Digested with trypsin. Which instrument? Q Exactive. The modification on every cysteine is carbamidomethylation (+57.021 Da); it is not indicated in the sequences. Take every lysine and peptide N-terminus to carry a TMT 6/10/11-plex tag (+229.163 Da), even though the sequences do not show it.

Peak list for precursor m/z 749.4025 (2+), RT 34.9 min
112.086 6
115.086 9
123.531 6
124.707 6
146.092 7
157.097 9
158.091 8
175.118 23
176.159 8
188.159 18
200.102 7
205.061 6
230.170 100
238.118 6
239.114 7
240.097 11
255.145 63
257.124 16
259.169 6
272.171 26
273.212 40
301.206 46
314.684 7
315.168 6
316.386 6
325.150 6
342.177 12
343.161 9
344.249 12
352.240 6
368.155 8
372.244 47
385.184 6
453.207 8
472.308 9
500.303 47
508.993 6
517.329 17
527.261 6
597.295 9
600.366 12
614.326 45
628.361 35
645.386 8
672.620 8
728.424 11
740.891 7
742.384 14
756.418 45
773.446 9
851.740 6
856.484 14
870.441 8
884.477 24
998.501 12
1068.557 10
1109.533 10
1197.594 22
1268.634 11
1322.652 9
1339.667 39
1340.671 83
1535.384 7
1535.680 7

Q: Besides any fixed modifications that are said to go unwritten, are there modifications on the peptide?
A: Negative.

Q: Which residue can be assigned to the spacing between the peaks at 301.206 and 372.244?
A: A difference of 71.038 is observed; it matches alanine (A), residue mass 71.037.

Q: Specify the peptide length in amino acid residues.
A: 12 residues long.

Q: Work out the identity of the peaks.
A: 175.118 y1, 272.171 y2, 614.326 y6, 742.384 y7, 870.441 y8, 998.501 y9, 1197.594 y11, 301.206 b1, 372.244 b2, 500.303 b3, 628.361 b4, 756.418 b5, 884.477 b6, 1068.557 b8, 158.091 y1-NH3, 255.145 y2-NH3, 342.177 y3-NH3, 597.295 y6-NH3, 1109.533 y10-NH3, 273.212 a1, 344.249 a2, 472.308 a3, 600.366 a4, 728.424 a5, 856.484 a6, 740.891 prec-NH3^2, 200.102 internal AQ, 257.124 internal QQ, 343.161 internal PSAS, 385.184 internal QQQ, 112.086 imm R-NH3, 230.170 intact tag

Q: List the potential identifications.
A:
  AAQQQQPSASPR: near certain

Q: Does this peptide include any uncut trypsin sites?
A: No missed sites.

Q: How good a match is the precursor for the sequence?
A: Referenced to the computed m/z of 749.4022, the error is +0.4 ppm.